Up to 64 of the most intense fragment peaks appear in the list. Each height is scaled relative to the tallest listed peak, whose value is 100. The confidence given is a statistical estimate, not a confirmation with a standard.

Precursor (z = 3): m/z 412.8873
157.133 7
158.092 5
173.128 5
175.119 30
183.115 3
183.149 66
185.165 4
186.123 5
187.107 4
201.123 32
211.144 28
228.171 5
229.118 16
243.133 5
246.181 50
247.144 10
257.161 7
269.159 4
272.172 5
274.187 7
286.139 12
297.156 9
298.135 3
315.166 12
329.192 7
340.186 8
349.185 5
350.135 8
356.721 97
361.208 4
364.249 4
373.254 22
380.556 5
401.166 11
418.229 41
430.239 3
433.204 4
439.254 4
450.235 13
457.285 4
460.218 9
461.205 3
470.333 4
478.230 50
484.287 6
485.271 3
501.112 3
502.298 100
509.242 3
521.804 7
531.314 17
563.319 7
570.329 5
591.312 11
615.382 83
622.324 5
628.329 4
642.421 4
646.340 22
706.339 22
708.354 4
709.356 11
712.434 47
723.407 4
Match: KGEYIDIGDVK - confident, 99%
Mods: none
Formula: C55H89N13O19
Error: +0.2 ppm
Cleavages seen: 8 of 10
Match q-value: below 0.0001
Protein match: Mechanosensitive ion channel family protein (SPO0557, Q5LVY7)
Position in protein: 629-639
Protein's organism: Ruegeria pomeroyi
Precursor neutral mass: 1235.640 Da
Fragment assignments:
ion	m/z
y2	246.181
b4	478.230
y4	418.229
b6	706.339
y6	646.340
y5	531.314
a4	450.235
b3	315.166
int DIG	286.139
b5	591.312
int DIGD	401.166
b4-18	460.218
b3-18	297.156
int GEY	350.135
a5	563.319
y2-18	228.171
b2	186.123
y3	361.208
y6-18	628.329
b4-17	461.205
Likely interfering peptide: LPIEVVR (2+), giving y1 175.119, b2 211.144, y2 274.187, y3 373.254, y4 502.298, y5 615.382, y6 712.434

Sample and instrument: Species in the dataset: Alteromonas macleodii and Ruegeria pomeroyi DSS-3. Experimental condition: strain: DSS-3; material: cells; medium: acetate. Digestion of the proteins employed trypsin. The mass spectrometer was Orbitrap Fusion.